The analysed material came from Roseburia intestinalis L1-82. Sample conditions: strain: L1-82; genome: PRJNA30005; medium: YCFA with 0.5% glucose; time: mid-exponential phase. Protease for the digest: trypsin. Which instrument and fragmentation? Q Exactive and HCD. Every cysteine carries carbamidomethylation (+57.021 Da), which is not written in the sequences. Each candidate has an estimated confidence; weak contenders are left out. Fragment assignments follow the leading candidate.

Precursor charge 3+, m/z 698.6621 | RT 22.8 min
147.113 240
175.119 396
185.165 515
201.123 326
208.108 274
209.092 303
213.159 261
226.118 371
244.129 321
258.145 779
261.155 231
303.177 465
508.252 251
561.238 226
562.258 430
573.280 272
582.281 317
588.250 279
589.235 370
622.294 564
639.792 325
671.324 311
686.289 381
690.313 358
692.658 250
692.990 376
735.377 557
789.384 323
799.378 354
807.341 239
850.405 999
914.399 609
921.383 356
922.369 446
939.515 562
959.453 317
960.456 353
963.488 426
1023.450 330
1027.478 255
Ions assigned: 175.119 [y1]; 208.108 [b2-H2O]; 209.092 [b2-NH3]; 226.118 [b2]; 244.129 [int(DK)]; 508.252 [y4-CH4SO]; 582.281 [b10-NH3++]; 588.250 [b5-H2O]; 589.235 [b5-NH3]; 622.294 [y5-CH4SO]; 639.792 [b11-NH3++]; 671.324 [y11++]; 686.289 [y5]; 692.658 [parent-H2O+++]; 692.990 [parent-NH3+++]; 735.377 [y6-CH4SO]; 799.378 [y6]; 807.341 [b7-NH3]; 850.405 [y7-CH4SO]; 914.399 [y7]; 921.383 [b8-H2O]; 922.369 [b8-NH3]; 963.488 [y8-CH4SO]; 1027.478 [y8]
Candidate peptides: {"QPENHFADKLDLNM[+15.9949]YSR": "probable, 90%"}
Formula: C90H136N26O30S
Calculated monoisotopic mass: 2092.9636 Da
Precursor mass error: +0.4 ppm
Share of listed intensity explained: 61%
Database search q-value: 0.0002
Likely co-fragmented peptide: SGILSM[+15.9949]VQGSDGAR, 2+, precursor 697.34. Ions: 258.145 [b3]; 303.177 [y3]; 562.258 [y6]; 690.313 [y7]; 789.384 [y8]; 1023.450 [y10]